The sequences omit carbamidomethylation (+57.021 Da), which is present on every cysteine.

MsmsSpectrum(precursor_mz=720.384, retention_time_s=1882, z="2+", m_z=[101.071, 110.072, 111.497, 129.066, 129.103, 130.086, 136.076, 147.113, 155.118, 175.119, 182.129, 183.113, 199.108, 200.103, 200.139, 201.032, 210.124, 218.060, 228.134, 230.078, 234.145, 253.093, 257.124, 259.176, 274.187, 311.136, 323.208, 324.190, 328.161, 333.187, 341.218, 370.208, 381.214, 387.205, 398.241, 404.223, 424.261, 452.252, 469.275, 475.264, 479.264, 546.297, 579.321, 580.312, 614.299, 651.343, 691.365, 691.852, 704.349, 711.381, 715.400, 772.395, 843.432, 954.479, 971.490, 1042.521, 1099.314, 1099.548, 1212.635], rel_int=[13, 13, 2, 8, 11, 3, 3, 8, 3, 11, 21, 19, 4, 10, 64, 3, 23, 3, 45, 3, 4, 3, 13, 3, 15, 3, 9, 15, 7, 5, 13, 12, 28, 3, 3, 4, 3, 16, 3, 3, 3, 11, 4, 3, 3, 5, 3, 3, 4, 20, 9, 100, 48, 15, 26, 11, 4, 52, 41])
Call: QVLGAQAPEAAATGR
Confidence: 99%
Could also be: -
Explained intensity: 78%; Backbone bonds with an ion: 11 of 14; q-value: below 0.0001; Order not shown by the fragments: Q1-V2, P8-E9, T13-G14
Peak labels:
101.071  a1
129.066  internal GA
175.119  y1
200.103  internal AQ
200.139  a2
210.124  b2-H2O
228.134  b2
257.124  internal GAQ
323.208  b3-H2O
324.190  b3-NH3
328.161  internal GAQA
333.187  y3
341.218  b3
370.208  internal LGAQ
381.214  b4-NH3
398.241  b4
404.223  y4
452.252  b5-NH3
469.275  b5
475.264  y5
546.297  y6
579.321  b6-H2O
580.312  b6-NH3
651.343  b7-NH3
711.381  p-H2O^2
772.395  y8
843.432  y9
971.490  y10
1042.521  y11
1099.548  y12
1212.635  y13

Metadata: The material is from Myxococcus xanthus DK 1622. Sample conditions: strain: DK1622 derivative. Digestion enzyme: trypsin. Acquisition was done on Q Exactive.